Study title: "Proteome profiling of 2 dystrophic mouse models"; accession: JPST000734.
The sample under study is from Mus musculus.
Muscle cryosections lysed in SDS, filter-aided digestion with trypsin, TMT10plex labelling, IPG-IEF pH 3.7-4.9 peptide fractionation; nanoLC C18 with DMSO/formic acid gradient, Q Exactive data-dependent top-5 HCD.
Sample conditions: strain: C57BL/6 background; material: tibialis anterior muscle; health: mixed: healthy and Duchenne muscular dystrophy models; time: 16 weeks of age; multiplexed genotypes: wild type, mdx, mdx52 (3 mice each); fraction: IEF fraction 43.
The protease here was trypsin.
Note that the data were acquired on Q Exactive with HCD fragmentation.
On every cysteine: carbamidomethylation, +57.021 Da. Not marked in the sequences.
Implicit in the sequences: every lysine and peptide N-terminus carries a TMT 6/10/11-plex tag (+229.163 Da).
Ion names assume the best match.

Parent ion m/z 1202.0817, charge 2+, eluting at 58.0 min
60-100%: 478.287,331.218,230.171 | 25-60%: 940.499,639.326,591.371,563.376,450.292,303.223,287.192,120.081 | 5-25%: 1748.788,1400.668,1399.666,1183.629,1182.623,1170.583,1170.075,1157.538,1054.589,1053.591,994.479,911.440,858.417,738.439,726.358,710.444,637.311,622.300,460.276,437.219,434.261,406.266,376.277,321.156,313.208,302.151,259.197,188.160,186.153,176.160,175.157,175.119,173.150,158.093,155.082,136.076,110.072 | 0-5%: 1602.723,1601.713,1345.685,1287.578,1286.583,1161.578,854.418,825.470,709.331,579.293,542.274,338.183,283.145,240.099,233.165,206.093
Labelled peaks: 120.081 immonium F; 136.076 immonium Y; 155.082 internal PG; 158.093 y1-17; 175.119 y1; 230.171 intact tag; 302.151 internal PGF; 303.223 a1; 321.156 y2-17; 331.218 b1; 338.183 y2; 450.292 a2; 460.276 b2-18; 478.287 b2; 542.274 y4; 563.376 a3; 591.371 b3; 622.300 y5-17; 639.326 y5; 709.331 y6-17; 710.444 a4; 726.358 y6; 738.439 b4; 825.470 b5; 854.418 y7; 911.440 y8; 940.499 b6; 994.479 y9-64; 1053.591 b7; 1054.589 b7 isotope; 1157.538 y10-64; 1170.075 parent-64^2; 1182.623 b8; 1183.629 b8 isotope; 1286.583 y11-64; 1287.578 y11-64 isotope; 1345.685 b9; 1399.666 y12-64; 1400.668 y12-64 isotope; 1748.788 y15-64
Candidates: {"TFIFSDLEYM(+15.99)GQSPGFYR": "99%"}
PTMs: oxidation on M10
Precursor mass error: +1.4 ppm
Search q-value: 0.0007
Species: Mus musculus